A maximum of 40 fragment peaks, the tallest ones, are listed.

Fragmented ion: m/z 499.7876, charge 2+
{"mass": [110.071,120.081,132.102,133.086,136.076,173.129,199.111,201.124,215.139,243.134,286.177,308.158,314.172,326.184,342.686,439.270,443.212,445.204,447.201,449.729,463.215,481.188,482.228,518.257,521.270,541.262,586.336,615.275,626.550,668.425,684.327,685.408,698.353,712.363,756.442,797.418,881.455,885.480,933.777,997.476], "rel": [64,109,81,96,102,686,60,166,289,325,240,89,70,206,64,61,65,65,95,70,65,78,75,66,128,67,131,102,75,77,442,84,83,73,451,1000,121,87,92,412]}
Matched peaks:
y1 +L 132.102
y3 +HG 326.184
y4 +I 439.270
y5 +F 586.336
y6 +V 685.408
y7 +A 756.442
y8 +E 885.480
b2 +LE 243.134
b3 +A 314.172
a2 215.139
a3 286.177
H immonium 110.071
F immonium 120.081
Proposed peptide: LEAVFIHGL
Probability correct: 0.99
Modified residues: none | Theoretical neutral mass: 997.5597 Da | Mass error: +1.0 ppm | Explained intensity: 33% | Protein match: Pleckstrin homology domain-containing family M member 1 (PLEKHM1, Q9Y4G2) | Residues: 54-62

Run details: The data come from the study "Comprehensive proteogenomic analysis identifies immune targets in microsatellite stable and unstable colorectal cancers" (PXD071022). Sampled organism(s): Homo sapiens. The sample: material: primary tumor tissue (large intestine); clinical group: mucinous adenocarcinoma; extract: HLA class I peptides (W6/32 immunoprecipitation). Enzyme field: none; sample not digested. Run on Orbitrap Ascend.